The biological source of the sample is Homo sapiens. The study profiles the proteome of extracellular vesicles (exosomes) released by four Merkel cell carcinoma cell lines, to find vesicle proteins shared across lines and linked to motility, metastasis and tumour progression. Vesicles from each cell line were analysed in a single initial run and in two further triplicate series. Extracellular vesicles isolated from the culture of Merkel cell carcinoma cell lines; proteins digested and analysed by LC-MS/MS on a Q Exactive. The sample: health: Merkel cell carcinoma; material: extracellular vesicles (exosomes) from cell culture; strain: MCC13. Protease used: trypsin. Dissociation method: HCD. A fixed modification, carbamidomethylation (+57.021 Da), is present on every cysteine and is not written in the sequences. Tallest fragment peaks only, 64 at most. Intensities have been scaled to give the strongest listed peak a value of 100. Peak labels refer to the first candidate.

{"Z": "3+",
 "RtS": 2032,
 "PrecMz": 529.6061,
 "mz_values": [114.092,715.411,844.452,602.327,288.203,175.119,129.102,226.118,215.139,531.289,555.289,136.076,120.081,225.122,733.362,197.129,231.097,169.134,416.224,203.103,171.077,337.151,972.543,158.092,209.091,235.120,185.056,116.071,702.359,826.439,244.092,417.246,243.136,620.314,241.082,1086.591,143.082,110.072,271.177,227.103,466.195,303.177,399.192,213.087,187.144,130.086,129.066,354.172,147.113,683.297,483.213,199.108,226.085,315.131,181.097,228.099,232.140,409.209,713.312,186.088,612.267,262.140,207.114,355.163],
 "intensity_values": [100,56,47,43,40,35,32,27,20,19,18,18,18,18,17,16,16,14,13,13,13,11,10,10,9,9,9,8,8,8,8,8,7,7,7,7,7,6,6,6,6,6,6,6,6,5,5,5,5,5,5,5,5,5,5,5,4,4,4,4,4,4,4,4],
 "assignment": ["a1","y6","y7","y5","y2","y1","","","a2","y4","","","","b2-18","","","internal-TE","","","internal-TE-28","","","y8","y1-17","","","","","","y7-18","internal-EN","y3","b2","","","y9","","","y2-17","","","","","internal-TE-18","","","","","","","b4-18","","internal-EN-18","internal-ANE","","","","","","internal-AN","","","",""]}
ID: [Acetyl]-VTEENKELANELR
How sure: 99%
Chemical formula: C66H111N19O26
Calculated mass: 1585.7948 Da
Explained intensity: 57%
Cleavages seen: 10 of 12
Protein: Thrombospondin-1 (THBS1, P07996)
Residues: 301-313
Observed mass: 1585.796 Da
Stretches of unproven order: V1-T2